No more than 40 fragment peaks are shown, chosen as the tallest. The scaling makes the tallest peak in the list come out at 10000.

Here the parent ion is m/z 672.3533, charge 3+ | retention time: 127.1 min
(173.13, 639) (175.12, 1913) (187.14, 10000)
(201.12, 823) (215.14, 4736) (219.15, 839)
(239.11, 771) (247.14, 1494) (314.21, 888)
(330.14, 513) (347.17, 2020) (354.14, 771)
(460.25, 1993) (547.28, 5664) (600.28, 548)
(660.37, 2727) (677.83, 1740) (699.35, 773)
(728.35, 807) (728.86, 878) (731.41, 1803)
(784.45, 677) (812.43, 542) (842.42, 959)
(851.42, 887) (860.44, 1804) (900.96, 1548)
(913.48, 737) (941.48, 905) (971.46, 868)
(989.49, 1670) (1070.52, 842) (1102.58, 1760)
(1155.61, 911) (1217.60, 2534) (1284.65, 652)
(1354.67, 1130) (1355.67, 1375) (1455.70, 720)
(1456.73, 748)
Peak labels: [(175.12, "y1 +R"), (1102.58, "y10"), (1217.60, "y11 +D"), (1354.67, "y12 +H"), (677.83, "y12^2+"), (1455.70, "y13 +T"), (728.35, "y13^2+"), (851.42, "y15^2+ +FV"), (201.12, "b2 +TV"), (314.21, "b3 +L"), (913.48, "b8"), (842.42, "y15-H2O^2+"), (173.13, "a2"), (354.14, "internal THD"), (1355.67, "y12 isotope")]
Sequence: TVLFVTHDVEEAVTLADR (prob. 90%)
Molecular formula: C89H143N23O30
Error: +0.5 ppm
Intensity explained: 28%
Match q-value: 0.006

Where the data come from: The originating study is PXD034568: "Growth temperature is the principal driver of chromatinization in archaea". The sample: organism: Methanomassiliicoccus luminyensis; strain: DSM 25720; material: cells; extract: whole cell extract; time: 10 days growth. The proteins had been digested by trypsin. Fragment spectra were generated by HCD and measured on Q Exactive.